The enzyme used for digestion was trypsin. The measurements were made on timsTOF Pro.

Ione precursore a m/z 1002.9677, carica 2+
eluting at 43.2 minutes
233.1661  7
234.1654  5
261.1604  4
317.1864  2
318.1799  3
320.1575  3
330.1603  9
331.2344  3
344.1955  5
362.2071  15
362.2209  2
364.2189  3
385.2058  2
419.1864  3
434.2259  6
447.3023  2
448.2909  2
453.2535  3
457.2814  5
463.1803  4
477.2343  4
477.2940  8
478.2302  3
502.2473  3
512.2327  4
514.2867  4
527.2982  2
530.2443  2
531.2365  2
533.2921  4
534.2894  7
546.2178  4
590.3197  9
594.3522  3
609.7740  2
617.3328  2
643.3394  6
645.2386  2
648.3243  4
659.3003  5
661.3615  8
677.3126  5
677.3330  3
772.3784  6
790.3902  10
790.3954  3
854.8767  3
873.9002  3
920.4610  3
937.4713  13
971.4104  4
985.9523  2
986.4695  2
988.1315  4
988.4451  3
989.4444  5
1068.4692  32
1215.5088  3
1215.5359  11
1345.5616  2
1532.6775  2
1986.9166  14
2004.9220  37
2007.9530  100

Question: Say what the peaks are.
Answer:
y4	434.23
y5 +V	533.29
y6 +D	648.32
y8 +YC[+57.0215]	971.41
y9 +P	1068.47
y10 +F	1215.54
b2 +LF	261.16
b3 +T	362.21
b5 +LD	590.32
b6 +A	661.36
b7 +E	790.40
b8 +F	937.47
b3-H2O	344.20
b4-H2O	457.28
b6-H2O	643.34
b7-H2O	772.38
a2	233.17
prec	2004.92
internal DAEF	463.18
internal FTLD	477.23

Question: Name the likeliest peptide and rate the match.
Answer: LFTLDAEFPYC[+57.0215]DVETGK
Estimated confidence: 99%
Other possibilities: n/a

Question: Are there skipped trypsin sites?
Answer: No missed sites.

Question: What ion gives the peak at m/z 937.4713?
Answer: m/z 937.4713, ion b8, the first 8 residues (LFTLDAEF), charge 1+.